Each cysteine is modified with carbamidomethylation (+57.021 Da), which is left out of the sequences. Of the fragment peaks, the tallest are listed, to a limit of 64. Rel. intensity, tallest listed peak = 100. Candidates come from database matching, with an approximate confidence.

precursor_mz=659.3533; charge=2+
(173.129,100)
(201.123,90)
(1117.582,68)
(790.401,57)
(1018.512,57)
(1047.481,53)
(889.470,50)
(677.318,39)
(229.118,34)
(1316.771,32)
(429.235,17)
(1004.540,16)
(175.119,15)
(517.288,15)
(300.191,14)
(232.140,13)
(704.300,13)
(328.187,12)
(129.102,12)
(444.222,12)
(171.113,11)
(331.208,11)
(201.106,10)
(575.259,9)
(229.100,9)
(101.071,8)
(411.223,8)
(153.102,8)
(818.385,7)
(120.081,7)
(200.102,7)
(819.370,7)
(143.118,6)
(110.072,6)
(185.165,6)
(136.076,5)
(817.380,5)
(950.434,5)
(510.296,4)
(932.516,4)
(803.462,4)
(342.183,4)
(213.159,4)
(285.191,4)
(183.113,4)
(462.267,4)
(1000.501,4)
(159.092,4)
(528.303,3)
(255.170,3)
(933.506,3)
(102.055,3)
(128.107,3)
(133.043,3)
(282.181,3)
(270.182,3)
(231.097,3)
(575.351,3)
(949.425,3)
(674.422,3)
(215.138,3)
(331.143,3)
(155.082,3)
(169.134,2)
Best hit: TVVEVLCWGVR (0.98)
PTMs: only the fixed ones
Chemical formula: C59H96N16O16S
Mass error: +0.7 ppm
Bond coverage: 8 of 10
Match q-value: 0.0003
From protein: C2 domain-containing protein (NEMVEDRAFT_v1g98802, A7RZG6)
Location: 1119-1129
Measured neutral mass: 1316.692 Da
Peak identities: 102.06 E immonium, 133.04 C(cam) immonium, 159.09 W immonium, 173.13 a(2), 175.12 y(1), 183.11 b(2)-H2O, 185.17 internal VL-CO, 201.12 b(2), 213.16 internal VL, 229.12 internal VE, 282.18 b(3)-H2O, 300.19 b(3), 328.19 internal VVE, 331.21 y(3), 411.22 b(4)-H2O, 429.24 b(4), 510.30 b(5)-H2O, 517.29 y(4), 528.30 b(5), 677.32 y(5), 790.40 y(6), 889.47 y(7), 1000.50 y(8)-H2O, 1018.51 y(8), 1117.58 y(9)

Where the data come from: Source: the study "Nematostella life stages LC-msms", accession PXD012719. Source species: Nematostella vectensis. Cleavage enzyme: trypsin. These spectra were measured on Q Exactive. These are deconvoluted peaks, so an ion of higher charge, the precursor included, can appear at its 1+ m/z.